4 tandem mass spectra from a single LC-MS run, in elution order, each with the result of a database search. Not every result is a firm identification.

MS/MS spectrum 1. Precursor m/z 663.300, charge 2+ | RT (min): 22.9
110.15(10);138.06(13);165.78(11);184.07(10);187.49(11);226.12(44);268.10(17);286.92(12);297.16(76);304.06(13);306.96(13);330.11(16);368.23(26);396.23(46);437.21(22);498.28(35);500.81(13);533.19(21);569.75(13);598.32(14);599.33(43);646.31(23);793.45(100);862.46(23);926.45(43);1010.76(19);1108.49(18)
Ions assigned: none made
Peptide call: no confident match

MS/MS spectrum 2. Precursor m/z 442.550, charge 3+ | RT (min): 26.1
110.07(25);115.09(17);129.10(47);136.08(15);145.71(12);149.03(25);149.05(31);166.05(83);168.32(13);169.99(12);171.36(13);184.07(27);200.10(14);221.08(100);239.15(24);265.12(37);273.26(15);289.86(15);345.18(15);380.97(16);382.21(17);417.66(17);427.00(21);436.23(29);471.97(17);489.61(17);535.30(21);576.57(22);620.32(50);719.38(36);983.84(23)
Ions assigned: none made
Peptide call: no peptide assigned

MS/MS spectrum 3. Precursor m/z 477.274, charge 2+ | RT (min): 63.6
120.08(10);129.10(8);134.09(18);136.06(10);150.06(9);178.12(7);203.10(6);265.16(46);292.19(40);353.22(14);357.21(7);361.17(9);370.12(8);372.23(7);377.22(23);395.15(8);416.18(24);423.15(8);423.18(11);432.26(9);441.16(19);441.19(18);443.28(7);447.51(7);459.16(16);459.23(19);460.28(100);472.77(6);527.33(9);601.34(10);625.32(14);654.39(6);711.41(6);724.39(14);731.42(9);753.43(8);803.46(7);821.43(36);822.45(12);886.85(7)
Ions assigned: none made
Peptide call: unassigned

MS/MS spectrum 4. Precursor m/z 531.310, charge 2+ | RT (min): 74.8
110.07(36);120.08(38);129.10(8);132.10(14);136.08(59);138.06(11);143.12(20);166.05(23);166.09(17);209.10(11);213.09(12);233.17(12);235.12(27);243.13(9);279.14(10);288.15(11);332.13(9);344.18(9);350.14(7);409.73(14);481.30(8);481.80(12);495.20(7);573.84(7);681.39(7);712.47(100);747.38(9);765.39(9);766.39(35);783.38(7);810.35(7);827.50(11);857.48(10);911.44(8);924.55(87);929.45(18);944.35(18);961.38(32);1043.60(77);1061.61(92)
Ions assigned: 110.07 [immonium H]; 132.10 [y1]; 235.12 [b2]; 332.13 [b3-H2O]; 350.14 [b3]; 712.47 [y6]; 827.50 [y7]; 924.55 [y8]; 1061.61 [precursor]
Peptide call: HPDPTRLLL, 0.85
PTMs: none; Stretches of unproven order: P4-L8

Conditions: The sample was obtained from Homo sapiens. Experimental condition: material: primary tumor tissue (rectum); clinical group: rectum adenocarcinoma; extract: HLA class I peptides (W6/32 immunoprecipitation). No enzymatic digestion preceded the measurement of these peptides. The mass spectrometer was Orbitrap Ascend.